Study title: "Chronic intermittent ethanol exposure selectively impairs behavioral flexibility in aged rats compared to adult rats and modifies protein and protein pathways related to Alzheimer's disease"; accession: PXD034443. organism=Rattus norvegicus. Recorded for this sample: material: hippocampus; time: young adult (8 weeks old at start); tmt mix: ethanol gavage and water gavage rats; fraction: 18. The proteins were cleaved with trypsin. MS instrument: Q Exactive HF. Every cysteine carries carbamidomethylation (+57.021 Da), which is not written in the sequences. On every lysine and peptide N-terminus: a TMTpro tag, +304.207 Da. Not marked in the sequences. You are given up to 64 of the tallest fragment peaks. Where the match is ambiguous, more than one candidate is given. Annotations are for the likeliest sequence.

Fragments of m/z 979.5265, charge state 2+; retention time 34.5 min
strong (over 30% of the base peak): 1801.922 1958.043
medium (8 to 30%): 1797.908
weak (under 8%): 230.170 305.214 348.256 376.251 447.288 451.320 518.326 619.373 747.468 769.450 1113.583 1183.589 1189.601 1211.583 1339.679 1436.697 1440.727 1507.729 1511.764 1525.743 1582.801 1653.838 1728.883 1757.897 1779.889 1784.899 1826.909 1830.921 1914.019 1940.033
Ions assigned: 1958.043 is precursor | 1339.679 is y9 | 1582.801 is y12 | 1211.583 is b9 | 619.373 is b4 | 376.251 is b1 | 518.326 is b3 | 1511.764 is y11 | 1440.727 is y10 | 1113.583 is y7 | 447.288 is b2 | 747.468 is y4 | 1183.589 is a9 | 1507.729 is b12 | 451.320 is y1 | 305.214 is whole tag | 1436.697 is b11 | 348.256 is a1
Possible sequences: {"AAATPESQEPQAK plus a sodium ion in place of a proton (+21.982 Da), site not determined": "probable, 90%"}
Organism: Rattus norvegicus